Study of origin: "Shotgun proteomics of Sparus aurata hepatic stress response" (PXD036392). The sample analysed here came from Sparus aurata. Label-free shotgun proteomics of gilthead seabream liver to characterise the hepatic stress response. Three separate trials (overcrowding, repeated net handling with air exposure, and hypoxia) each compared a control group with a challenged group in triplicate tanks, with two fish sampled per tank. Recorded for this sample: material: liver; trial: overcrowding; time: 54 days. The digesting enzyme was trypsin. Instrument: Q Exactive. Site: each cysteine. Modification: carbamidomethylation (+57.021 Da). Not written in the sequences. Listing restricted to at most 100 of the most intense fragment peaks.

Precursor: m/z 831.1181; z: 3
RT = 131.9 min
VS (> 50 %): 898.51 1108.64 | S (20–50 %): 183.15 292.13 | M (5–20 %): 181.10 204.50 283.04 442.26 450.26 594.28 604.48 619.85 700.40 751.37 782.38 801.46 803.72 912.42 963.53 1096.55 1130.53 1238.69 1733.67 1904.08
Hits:
* LAQQYFLVYQEPIPTGQLVQR (confidence 90%)
Chemical formula: C116H179N29O32
Precursor mass error: +2.2 ppm
Bonds covered: 6 of 20
Protein match: Proteasome subunit alpha type-2 (PSMA2, A0A671W6H0)
Protein's organism: Sparus aurata
Neutral mass: 2490.332 Da
Order not fixed by the main ion series: L1-F6, L7-V8, Y9-E11, P12-I13, G16-R21
Fragment matches: 292.13 (internal QY), 700.40 (y6), 751.37 (b6), 801.46 (y7), 898.51 (y8), 963.53 (b8), 1108.64 (y10)